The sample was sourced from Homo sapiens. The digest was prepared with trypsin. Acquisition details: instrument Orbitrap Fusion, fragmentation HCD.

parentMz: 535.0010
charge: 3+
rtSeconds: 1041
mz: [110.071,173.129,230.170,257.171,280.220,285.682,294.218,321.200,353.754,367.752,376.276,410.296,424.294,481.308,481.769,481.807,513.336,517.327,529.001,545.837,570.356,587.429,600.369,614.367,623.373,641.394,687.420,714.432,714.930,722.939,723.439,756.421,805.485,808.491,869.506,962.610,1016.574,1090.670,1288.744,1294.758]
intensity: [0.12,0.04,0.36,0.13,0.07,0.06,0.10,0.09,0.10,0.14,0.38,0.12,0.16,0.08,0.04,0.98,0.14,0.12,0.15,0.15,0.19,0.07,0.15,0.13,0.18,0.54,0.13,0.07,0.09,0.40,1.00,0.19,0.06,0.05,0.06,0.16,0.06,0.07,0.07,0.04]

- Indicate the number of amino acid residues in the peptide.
  Residues: 8.

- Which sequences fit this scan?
  - (tmt)-K(tmt)FLDAGHK(tmt), high, 99%

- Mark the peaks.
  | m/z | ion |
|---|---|
| 376.276 | y1 |
| 513.336 | y2 |
| 257.171 | y2++ |
| 570.356 | y3 |
| 285.682 | y3++ |
| 641.394 | y4 |
| 321.200 | y4++ |
| 756.421 | y5 |
| 869.506 | y6 |
| 1016.574 | y7 |
| 587.429 | b1 |
| 294.218 | b1++ |
| 367.752 | b2++ |
| 424.294 | b3++ |
| 962.610 | b4 |
| 481.807 | b4++ |
| 517.327 | b5++ |
| 1090.670 | b6 |
| 545.837 | b6++ |
| 614.367 | b7++ |
| 529.001 | prec-H2O+++ |
| 110.071 | imm H |
| 230.170 | whole tag |